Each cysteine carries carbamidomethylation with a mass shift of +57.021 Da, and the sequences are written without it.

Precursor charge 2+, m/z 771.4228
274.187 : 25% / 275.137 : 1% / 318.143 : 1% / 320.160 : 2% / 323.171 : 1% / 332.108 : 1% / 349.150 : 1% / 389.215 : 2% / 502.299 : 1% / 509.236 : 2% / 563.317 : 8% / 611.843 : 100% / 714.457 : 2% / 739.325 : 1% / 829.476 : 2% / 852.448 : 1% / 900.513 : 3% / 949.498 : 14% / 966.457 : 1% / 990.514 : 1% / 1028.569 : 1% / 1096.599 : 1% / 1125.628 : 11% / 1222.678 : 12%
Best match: YGVPPQADLVLDVR
Estimated probability: 0.99
Modified residues: none | Chemical formula: C70H112N18O21 | Precursor error: +4.0 ppm | Residues the ladder does not order: Y1-V3, L9-V10, V13-R14
Annotation:
ion	m/z
y2	274.19
y3	389.22
y4	502.30
y6	714.46
y7	829.48
y8	900.51
y9	1028.57
y10	1125.63
y10²⁺	563.32
y11	1222.68
y11²⁺	611.84
b3	320.16
int. PPQ	323.17
int. PPQAD	509.24

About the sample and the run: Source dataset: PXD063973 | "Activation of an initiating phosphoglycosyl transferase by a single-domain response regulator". Biological source: Myxococcus xanthus DK 1622. Sample conditions: strain: DK1622 background; material: cells. enzyme=trypsin. The peptide ions were fragmented by HCD; the mass spectrometer was Orbitrap Exploris 480.